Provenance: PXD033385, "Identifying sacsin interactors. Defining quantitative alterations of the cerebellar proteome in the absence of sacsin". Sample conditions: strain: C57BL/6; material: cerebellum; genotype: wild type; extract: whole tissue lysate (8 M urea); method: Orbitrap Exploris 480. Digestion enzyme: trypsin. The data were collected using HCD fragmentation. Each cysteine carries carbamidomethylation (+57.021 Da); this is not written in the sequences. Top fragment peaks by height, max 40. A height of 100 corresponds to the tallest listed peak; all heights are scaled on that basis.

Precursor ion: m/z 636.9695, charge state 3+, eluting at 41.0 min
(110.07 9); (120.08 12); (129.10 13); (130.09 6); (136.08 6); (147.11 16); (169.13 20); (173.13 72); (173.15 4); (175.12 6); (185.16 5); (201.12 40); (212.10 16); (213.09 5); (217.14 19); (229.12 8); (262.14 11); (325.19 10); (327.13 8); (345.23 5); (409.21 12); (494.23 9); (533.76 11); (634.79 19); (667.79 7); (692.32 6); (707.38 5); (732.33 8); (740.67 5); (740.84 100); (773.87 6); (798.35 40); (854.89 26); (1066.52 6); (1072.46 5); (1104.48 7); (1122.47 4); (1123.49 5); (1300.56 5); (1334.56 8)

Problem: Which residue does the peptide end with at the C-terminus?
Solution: Lysine, K.

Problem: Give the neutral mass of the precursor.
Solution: By the relation M = (m/z − 1.00728) × 3, M is 1907.887 Da.

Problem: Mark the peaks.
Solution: 147.11 is y1, 262.14 is y2, 409.21 is y3, 1066.52 is y9, 533.76 is y9^2+, 634.79 is y11^2+, 692.32 is y12^2+, 740.84 is y13^2+, 798.35 is y14^2+, 854.89 is y15^2+, 201.12 is b2, 129.10 is y1-18, 130.09 is y1-17, 732.33 is y13-17^2+, 173.13 is a2, 213.09 is internal-DP, 229.12 is internal-ID, 120.08 is Imm-F

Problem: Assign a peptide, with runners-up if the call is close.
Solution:
#1 SLIDPDSDSRNNSVFDK	99%

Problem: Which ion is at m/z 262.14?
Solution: m/z 262.14 = y2; the last 2 residues (DK), charge 1+.